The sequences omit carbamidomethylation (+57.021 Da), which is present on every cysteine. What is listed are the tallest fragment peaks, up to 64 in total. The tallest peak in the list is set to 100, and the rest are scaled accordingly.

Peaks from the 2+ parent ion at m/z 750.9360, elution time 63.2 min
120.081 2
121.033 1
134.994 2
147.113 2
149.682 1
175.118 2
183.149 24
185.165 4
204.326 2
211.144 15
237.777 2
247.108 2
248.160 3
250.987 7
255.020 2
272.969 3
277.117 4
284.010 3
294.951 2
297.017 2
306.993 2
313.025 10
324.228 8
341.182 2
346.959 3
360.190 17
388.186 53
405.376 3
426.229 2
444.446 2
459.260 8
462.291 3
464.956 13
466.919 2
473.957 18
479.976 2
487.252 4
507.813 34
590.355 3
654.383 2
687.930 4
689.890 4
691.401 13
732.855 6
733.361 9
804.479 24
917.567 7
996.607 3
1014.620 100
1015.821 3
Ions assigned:
  147.113 y1 +K
  248.160 y2 +T
  462.291 y4 +TL
  590.355 y5 +Q
  691.401 y6 +T
  804.479 y7 +L
  917.567 y8 +I
  1014.620 y9 +P
  507.813 y9++
  388.186 b3 +(-17.03)-QYL
  487.252 b4 +V
  996.607 y9-H2O
  247.108 a2
  360.190 a3
  459.260 a4
  183.149 internal-PI-CO
  211.144 internal-PI
  324.228 internal-PIL
  654.383 internal-PILTQT
Proposed sequence: (-17.03)-QYLVPILTQTLTK, 0.99
Modifications: cyclisation to pyroglutamate on the N-terminus | Formula: C71H117N15O20 | Intensity explained: 73% | Bond coverage: 9 of 12 | From protein: Importin subunit beta-1 (KPNB1, Q14974) | Order not shown by the fragments: Q1-L3, T10-L11

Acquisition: This sample is of Homo sapiens origin. MS/MS fragmentation: HCD.